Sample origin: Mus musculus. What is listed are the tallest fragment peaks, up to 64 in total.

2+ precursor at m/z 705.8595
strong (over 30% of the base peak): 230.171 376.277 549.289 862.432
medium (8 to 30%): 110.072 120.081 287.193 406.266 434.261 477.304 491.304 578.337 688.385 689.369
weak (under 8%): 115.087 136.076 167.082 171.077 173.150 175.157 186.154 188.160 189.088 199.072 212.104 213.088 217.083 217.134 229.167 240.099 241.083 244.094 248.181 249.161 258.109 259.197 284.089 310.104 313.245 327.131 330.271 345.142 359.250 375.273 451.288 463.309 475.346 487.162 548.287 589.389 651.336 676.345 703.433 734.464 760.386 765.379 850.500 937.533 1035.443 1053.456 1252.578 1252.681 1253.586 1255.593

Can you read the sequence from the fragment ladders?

Precursor (2+) at m/z 705.8595: neutral mass 1409.704 Da.

Stepping through the y ions from the C-terminus, beginning from water plus a proton (19.018):
y1 376.277: +357.259 = K(+229.16)
y2 491.304: +115.027 = maybe D
y3 651.336: +160.032 = C(+57.02)
y4 765.379: +114.043 = N
y5 862.432: +97.053 = P
Whole peptide (MH+) minus the last y ion: 548.28 = a gap (residues unknown)

In the b series, reading runs from the N-terminus and begins at a proton (1.007):
b1 287.193: +286.186 = G with the terminal +229.16
b2 434.261: +147.068 = F
b3 549.289: +115.028 = D
b5 760.386: +211.097 = a gap that fits N + P (order open)
b7 1035.443: +275.057 = a gap that fits C(+57.02) + D (order open)
Gap between the last b ion and the whole peptide (MH+, less water): 357.26 = K(+229.16)

These steps get as far as (+229.16)-GFDPNC(+57.02)[115.027 Da]K(+229.16), leaving the gaps open.

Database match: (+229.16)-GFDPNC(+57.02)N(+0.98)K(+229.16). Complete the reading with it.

- N(+0.98): calculated 115.027, observed 115.027
Total: 1409.701 Da calculated, 1409.704 Da from the precursor.

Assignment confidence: 99%
Matched peaks: [(376.277, "y1"), (491.304, "y2"), (651.336, "y3"), (765.379, "y4"), (862.432, "y5"), (287.193, "b1"), (434.261, "b2"), (549.289, "b3"), (760.386, "b5"), (1035.443, "b7"), (359.250, "y1-NH3"), (259.197, "a1"), (406.266, "a2"), (212.104, "int PN"), (213.088, "int DP"), (327.131, "int DPN"), (487.162, "int DPNC(+57.02)"), (120.081, "imm. F"), (230.171, "whole tag")]